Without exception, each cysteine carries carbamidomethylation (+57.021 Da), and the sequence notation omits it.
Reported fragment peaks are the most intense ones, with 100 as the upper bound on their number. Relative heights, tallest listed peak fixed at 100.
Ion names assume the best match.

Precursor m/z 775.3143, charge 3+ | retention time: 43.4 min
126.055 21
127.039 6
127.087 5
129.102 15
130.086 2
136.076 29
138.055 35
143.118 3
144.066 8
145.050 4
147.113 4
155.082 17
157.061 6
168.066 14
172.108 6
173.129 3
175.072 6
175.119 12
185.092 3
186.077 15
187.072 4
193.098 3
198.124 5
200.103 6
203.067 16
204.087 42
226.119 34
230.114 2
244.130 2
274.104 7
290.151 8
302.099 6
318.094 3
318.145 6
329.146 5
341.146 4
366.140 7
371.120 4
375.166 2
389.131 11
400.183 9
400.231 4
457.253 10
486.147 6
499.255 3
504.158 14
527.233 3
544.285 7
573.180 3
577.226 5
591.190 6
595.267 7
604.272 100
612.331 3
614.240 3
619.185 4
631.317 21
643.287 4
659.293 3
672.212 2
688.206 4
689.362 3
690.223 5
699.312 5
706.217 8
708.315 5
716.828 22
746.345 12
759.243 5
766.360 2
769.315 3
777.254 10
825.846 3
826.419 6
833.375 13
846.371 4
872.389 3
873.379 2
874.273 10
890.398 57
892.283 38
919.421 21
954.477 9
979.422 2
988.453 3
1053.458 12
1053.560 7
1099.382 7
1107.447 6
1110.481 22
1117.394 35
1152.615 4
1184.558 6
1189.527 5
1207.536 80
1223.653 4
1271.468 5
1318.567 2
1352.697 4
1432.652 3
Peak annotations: 604.27 y12++, 1207.54 y12+, 890.40 y9+, 892.28 b9+, 1117.39 b11+, 226.12 int. PQ, 136.08 imm. Y, 1110.48 y11+, 716.83 y14++, 631.32 y6+, 155.08 int. PG, 203.07 b2+, 504.16 b5+, 833.38 y8+, 1053.46 y10+, 746.35 y7+, 175.12 y1+, 389.13 b4+, 777.25 b8+, 457.25 y4+, 874.27 b9-H2O+, 706.22 b7+, 544.29 y5+, 274.10 b3+, 595.27 y12-H2O++, 1099.38 b11-H2O+, 486.15 b5-H2O+, 175.07 a2+, 591.19 b6+, 318.15 int. PGY, 302.10 int. DAD, 1271.47 b13+, 708.32 y14-NH3++, 127.09 int. PG-CO, 1189.53 y12-H2O+, 329.15 int. SSGP, 198.12 int. PQ-CO, 577.23 int. PGYGSD, 759.24 b8-H2O+, 187.07 int. DA, 688.21 b7-H2O+, 400.23 y3+, 371.12 b4-H2O+, 341.15 int. DPQ, 573.18 b6-H2O+, 872.39 y9-H2O+, 318.09 int. DDS, 769.32 precursor-H2O+++, 527.23 y10++, 1432.65 y14+, 659.29 y13-H2O++, 375.17 int. PGYG, 1318.57 y13-NH3+, 873.38 y9-NH3+
Sequence: SDADDSDADPQPGYGSDSSGPQR
Assignment confidence: 99%
Runners-up: none in contention
Theoretical neutral mass: 2322.9109 Da | Precursor error: +4.4 ppm | Matched intensity: 68% | Bond coverage: 19 of 22 | Measured neutral mass: 2322.921 Da

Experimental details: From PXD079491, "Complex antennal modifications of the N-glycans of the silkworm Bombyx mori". The material is from Bombyx mori. Sample details: extract: HILIC glycopeptide enrichment, trypsin in-solution digest. The proteins had been digested by trypsin. Acquisition: HCD on Q Exactive HF.